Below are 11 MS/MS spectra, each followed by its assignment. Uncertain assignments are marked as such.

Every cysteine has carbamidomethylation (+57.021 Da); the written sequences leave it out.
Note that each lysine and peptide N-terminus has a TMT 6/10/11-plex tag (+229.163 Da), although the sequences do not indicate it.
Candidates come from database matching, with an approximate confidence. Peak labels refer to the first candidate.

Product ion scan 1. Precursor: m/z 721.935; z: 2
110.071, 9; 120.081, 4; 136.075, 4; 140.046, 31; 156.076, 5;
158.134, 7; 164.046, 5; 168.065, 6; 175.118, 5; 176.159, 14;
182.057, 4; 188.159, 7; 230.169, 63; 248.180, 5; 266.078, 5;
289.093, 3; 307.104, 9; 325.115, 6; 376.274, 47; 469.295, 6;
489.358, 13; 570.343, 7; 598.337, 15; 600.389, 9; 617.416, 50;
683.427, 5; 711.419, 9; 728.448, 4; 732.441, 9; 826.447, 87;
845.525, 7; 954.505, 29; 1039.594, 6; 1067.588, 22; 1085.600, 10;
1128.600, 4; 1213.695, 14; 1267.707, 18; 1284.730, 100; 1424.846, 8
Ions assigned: none made
Match: no peptide assigned
Observed mass: 1441.855 Da

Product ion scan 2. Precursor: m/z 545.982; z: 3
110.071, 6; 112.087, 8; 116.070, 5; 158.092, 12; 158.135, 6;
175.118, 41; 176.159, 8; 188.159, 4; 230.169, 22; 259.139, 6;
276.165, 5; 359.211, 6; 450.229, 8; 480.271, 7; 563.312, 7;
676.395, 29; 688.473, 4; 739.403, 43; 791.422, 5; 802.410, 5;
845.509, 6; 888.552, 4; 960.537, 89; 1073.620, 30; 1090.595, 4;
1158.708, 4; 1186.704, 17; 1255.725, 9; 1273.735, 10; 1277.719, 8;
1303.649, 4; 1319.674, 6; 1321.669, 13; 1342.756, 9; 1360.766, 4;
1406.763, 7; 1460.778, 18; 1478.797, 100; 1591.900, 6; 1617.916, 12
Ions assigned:
ion	m/z
y1 +R	175.118
y2 +T	276.165
y4 +SS	450.229
y5 +L	563.312
b5	1073.620
b6 +L	1186.704
b7 +S	1273.735
b8 +S	1360.766
y1-NH3	158.092
y2-NH3	259.139
b7-H2O	1255.725
b8-H2O	1342.756
a2	688.473
a6	1158.708
immonium R-NH3	112.087
whole tag	230.169
Match: KEIDELSSTR [75%]
Observed mass: 1634.924 Da

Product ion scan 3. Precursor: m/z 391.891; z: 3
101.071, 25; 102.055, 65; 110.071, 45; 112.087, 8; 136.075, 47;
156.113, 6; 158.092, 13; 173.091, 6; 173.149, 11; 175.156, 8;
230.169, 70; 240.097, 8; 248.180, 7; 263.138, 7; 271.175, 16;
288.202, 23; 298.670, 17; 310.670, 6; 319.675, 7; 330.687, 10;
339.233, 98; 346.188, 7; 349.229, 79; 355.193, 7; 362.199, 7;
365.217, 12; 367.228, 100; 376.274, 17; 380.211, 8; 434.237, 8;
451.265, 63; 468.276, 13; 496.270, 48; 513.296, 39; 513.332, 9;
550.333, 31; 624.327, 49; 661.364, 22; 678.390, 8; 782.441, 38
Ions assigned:
ion	m/z
y2 +IR	288.202
y3 +Y	451.265
b1 +H	367.228
b4(2+) +LQD	362.199
y1-NH3	158.092
y2-NH3	271.175
y3-NH3	434.237
a1	339.233
immonium Q	101.071
immonium H	110.071
immonium R-NH3	112.087
immonium Y	136.075
whole tag	230.169
Match: HLQDYIR [30%]
Observed mass: 1172.651 Da

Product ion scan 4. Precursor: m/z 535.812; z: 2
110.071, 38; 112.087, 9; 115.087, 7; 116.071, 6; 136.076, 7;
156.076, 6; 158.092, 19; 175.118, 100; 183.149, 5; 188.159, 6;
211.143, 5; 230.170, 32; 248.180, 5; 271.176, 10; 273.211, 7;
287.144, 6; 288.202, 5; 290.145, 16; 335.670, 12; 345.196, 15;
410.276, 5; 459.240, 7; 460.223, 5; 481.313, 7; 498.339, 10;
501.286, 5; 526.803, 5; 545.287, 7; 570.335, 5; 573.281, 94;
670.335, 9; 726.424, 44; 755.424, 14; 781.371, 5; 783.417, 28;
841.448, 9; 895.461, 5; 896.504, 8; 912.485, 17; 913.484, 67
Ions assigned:
ion	m/z
y1 +R	175.118
y2 +L	288.202
y4 +PL	498.339
y7 +GGN	726.424
b1 +D	345.196
b3 +GG	459.240
b4 +N	573.281
b5 +P	670.335
b6 +L	783.417
b7 +L	896.504
y1-NH3	158.092
y2-NH3	271.176
y4-NH3	481.313
a4	545.287
a6	755.424
precursor-H2O(2+)	526.803
internal PL-CO	183.149
internal PL	211.143
immonium R-NH3	112.087
whole tag	230.170
Match: DGGNPLLR [90%]
Monoisotopic mass: 1069.6083 Da | Matched intensity: 64% | Bonds covered: 6 of 7 | Source protein: Uncharacterized protein (NEMVEDRAFT_v1g20161, A7S3G3) | Observed mass: 1069.609 Da

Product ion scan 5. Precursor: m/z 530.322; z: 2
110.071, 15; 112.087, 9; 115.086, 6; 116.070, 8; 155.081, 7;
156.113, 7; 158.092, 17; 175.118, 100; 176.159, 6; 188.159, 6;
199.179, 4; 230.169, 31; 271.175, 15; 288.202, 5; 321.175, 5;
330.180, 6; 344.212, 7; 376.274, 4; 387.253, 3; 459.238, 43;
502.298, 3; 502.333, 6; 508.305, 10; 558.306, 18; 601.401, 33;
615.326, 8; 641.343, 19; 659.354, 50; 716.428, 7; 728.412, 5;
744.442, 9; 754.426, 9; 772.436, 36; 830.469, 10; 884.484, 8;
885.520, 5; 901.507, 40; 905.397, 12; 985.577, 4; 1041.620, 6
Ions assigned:
ion	m/z
y1 +R	175.118
y2 +L	288.202
y4 +TL	502.333
y5 +V	601.401
y6 +D	716.428
b1 +N	344.212
b2 +D	459.238
b3 +V	558.306
b4 +T	659.354
b5 +L	772.436
b6 +L	885.520
y1-NH3	158.092
y2-NH3	271.175
b4-H2O	641.343
b5-H2O	754.426
a5	744.442
immonium R-NH3	112.087
whole tag	230.169
Match: NDVTLLR [95%]
Monoisotopic mass: 1058.6287 Da | Matched intensity: 69% | Bonds covered: 6 of 6 | Source protein: Peptidase S1 domain-containing protein (NEMVEDRAFT_v1g199428, A7RMT5) | Observed mass: 1058.629 Da

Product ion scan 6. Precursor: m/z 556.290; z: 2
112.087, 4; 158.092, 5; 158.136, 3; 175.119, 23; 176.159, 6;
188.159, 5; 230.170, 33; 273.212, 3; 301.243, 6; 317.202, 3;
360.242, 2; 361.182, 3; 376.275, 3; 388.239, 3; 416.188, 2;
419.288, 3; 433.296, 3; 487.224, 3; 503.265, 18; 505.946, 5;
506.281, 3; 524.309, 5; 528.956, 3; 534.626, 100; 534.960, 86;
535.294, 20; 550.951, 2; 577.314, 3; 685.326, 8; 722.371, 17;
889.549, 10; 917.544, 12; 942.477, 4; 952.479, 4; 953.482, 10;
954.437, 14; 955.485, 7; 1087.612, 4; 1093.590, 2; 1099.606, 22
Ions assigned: none made
Match: unidentified
Observed mass: 1110.565 Da

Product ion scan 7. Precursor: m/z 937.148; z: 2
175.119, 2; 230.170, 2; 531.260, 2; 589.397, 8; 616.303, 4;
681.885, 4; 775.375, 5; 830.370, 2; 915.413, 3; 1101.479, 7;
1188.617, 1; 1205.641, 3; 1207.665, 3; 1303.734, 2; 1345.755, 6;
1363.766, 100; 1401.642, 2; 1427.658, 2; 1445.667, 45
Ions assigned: none made
Match: unknown
Observed mass: 1872.281 Da

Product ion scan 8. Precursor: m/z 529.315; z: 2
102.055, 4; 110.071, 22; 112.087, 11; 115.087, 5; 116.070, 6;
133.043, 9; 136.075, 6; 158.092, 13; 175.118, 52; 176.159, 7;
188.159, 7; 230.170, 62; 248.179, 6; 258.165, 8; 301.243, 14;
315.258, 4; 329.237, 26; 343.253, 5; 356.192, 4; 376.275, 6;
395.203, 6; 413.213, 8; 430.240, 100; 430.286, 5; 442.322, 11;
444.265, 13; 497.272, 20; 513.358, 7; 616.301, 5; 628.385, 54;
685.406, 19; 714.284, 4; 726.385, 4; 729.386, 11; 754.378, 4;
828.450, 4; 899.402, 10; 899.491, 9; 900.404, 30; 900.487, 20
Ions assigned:
ion	m/z
y1 +R	175.118
y4 +GPT	430.240
y6 +AD	616.301
y7 +I	729.386
b1 +V	329.237
b2 +I	442.322
b3 +A	513.358
b4 +D	628.385
b5 +G	685.406
y1-NH3	158.092
y3-NH3	356.192
y4-NH3	413.213
a1	301.243
immonium R-NH3	112.087
whole tag	230.170
Match: VIADGPTR [90%]
Monoisotopic mass: 1056.6130 Da | Matched intensity: 64% | Bonds covered: 6 of 7 | Source protein: UBA domain-containing protein (NEMVEDRAFT_v1g242771, A7S4C6) | Observed mass: 1056.615 Da

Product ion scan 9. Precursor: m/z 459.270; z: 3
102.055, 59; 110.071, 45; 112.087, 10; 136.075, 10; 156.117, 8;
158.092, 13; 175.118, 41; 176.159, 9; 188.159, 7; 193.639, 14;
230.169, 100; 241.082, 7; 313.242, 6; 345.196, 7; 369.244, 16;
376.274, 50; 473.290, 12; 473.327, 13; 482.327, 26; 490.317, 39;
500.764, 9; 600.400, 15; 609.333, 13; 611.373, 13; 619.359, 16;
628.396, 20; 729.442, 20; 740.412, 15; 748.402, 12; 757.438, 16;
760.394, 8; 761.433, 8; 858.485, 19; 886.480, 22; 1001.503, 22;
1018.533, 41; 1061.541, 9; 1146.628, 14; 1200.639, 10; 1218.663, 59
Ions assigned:
ion	m/z
y1 +K	376.274
y2 +N	490.317
y3 +E	619.359
y4 +E	748.402
b1(2+) +R	193.639
b3 +LE	628.396
b4 +E	757.438
b5 +E	886.480
b6(2+) +N	500.764
y2-NH3	473.290
b2-NH3	482.327
b3-NH3	611.373
b4-NH3	740.412
a3	600.400
a4	729.442
a5	858.485
immonium E	102.055
immonium R-NH3	112.087
whole tag	230.169
Match: RLEEENK [80%]; else RIEEENK [10%]
Observed mass: 1374.788 Da

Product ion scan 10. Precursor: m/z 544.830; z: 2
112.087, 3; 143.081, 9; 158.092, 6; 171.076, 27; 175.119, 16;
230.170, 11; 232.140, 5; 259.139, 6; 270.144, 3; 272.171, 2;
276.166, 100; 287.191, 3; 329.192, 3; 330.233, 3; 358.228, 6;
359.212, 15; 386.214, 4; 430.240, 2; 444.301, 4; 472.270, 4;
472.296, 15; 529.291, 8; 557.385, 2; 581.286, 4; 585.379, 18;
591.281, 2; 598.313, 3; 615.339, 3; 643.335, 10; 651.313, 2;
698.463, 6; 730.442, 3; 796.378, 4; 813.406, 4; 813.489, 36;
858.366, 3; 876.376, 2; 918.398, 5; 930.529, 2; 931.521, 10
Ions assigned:
ion	m/z
y1 +R	175.119
y2 +T	276.166
y6	730.442
b1 +E	359.212
b2 +I	472.296
b3 +I	585.379
b4 +I	698.463
b5 +D	813.489
y1-NH3	158.092
y2-NH3	259.139
a2	444.301
a3	557.385
immonium R-NH3	112.087
whole tag	230.170
Match: EIIIDTR [80%]; else ELIIDTR [10%]
Observed mass: 1087.645 Da

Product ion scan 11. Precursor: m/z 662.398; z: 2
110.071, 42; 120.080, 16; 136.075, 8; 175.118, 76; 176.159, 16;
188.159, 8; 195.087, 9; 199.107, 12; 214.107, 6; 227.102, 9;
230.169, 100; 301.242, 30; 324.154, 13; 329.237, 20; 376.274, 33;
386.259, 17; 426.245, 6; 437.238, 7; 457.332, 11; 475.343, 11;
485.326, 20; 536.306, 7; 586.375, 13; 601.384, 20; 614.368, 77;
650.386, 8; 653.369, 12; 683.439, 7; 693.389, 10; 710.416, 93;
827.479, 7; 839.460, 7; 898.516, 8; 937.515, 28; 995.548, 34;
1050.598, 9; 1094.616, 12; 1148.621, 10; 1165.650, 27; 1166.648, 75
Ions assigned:
ion	m/z
y1 +R	175.118
y6	710.416
y7 +E	839.460
y9 +GV	995.548
b1 +V	329.237
b2 +G	386.259
b3 +V	485.326
b4 +E	614.368
b7 +PPE	937.515
b8 +L	1050.598
y6-NH3	693.389
a1	301.242
a3	457.332
a4	586.375
internal EP-CO	199.107
internal EP	227.102
internal EPP	324.154
internal PPEL	437.238
internal PPELV	536.306
whole tag	230.169
Match: VGVEPPELVR [95%]
Monoisotopic mass: 1322.7761 Da | Matched intensity: 63% | Bonds covered: 7 of 9 | Source protein: Uncharacterized protein (NEMVEDRAFT_v1g130738, A7ST60) | Observed mass: 1322.781 Da

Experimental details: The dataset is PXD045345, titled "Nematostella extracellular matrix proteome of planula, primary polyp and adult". Species sampled: Nematostella vectensis. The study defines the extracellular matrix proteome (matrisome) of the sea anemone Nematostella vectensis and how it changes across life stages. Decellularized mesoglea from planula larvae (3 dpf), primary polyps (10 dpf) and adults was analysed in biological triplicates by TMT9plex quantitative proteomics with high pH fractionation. Cleaved with trypsin. The instrument in this experiment was Q Exactive.